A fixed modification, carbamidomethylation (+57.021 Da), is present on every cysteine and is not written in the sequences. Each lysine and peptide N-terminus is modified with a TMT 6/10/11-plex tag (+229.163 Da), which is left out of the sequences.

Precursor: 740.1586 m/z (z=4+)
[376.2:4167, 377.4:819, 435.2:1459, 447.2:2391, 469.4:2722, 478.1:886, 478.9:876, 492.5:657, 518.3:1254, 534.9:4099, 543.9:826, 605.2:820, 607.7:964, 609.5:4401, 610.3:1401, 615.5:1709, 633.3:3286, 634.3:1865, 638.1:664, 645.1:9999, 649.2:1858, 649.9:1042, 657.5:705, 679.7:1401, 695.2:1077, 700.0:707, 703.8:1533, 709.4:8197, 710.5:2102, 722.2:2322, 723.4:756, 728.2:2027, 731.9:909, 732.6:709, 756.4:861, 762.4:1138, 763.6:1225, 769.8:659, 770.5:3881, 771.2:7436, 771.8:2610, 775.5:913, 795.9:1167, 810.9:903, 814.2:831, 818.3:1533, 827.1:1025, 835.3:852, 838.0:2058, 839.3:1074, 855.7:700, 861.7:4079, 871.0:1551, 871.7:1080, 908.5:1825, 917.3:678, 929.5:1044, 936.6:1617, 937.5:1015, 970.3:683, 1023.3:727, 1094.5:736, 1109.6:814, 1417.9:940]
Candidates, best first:
#1 ILISVLSMMAEPNVESPANVDAAK: 0.99
Modified residues: only the fixed ones; Chemical formula: C124[13C]8H223N29[15N]2O40S2; Intensity explained: 44%; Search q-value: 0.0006; From protein: Ubiquitin-conjugating enzyme E2 G2 (PAPYR_1681, A0ABQ8UTW6); Location: 117-140; Observed mass: 2956.605 Da; Residues whose order the peaks leave open: I1-M8, N13-E15, S16-P17, A18-N19
Explained peaks:
376.2 y1
377.4 y1 M+1
447.2 y2
518.3 y3
609.5 b9^2+
633.3 y4
645.1 b10^2+
709.4 b11^2+
722.2 y12^2+
732.6 y5
771.2 y13^2+
835.3 y14^2+
871.0 y15^2+
917.3 y7
929.5 b15^2+
936.6 y16^2+
1417.9 b11

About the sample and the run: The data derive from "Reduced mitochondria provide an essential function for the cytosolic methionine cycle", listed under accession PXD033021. Sample organism: Paratrimastix pyriformis. Sample conditions: material: cells; tmt channels: differential centrifugation subcellular fractions (LOPIT). Proteolysis was carried out with trypsin. For these measurements the instrument was Orbitrap Fusion and fragmentation was done by CID. Low-resolution MS/MS; allow 0.5 m/z on fragment masses.